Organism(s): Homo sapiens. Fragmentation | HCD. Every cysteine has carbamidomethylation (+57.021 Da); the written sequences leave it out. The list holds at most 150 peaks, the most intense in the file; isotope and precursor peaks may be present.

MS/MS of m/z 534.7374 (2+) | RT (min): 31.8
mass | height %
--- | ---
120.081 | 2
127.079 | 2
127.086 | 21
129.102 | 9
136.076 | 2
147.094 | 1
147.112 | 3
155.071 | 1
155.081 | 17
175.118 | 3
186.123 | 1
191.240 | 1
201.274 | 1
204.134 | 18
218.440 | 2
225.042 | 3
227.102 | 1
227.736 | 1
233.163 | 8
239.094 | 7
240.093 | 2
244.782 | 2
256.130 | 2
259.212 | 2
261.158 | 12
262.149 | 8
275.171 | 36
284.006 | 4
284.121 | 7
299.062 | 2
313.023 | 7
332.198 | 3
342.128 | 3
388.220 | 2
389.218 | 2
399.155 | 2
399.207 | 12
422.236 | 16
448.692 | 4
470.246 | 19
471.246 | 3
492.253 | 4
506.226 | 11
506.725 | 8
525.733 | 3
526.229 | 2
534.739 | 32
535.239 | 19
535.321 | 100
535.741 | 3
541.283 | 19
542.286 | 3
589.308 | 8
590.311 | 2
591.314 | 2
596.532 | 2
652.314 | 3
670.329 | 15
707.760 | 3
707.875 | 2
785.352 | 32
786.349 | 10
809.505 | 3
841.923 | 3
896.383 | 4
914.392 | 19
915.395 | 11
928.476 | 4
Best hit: GPEDEAAHSR
Confidence in the match: 99%
Next best: none
PTMs: none
Calculated mass: 1067.4632 Da
Error: -2.8 ppm
Intensity explained: 51%
Backbone bonds with an ion: 9 of 9
Source protein: DNA-3-methyladenine glycosylase (MPG, P29372)
Residues: 129-138
Protein's organism: Homo sapiens
Neutral mass: 1067.460 Da
Interpreted peaks:
y1: 175.118
y2: 262.149
y3: 399.207
y4: 470.246
y5: 541.283
y6: 670.329
y7: 785.352
y8: 914.392
y9^2: 506.226
b2: 155.081
b3: 284.121
b4: 399.155
y6-H2O: 652.314
y8-H2O: 896.383
y8-H2O^2: 448.692
a2: 127.086
a3: 256.130
p-H2O^2: 525.733
p^2: 534.739
int. PE: 227.102
int. PED: 342.128
y4 iso1: 471.246
y9^2 iso1: 506.725
p^2 iso1: 535.239
p^2 iso2: 535.741
y5 iso1: 542.286
y7 iso1: 786.349
y8 iso1: 915.395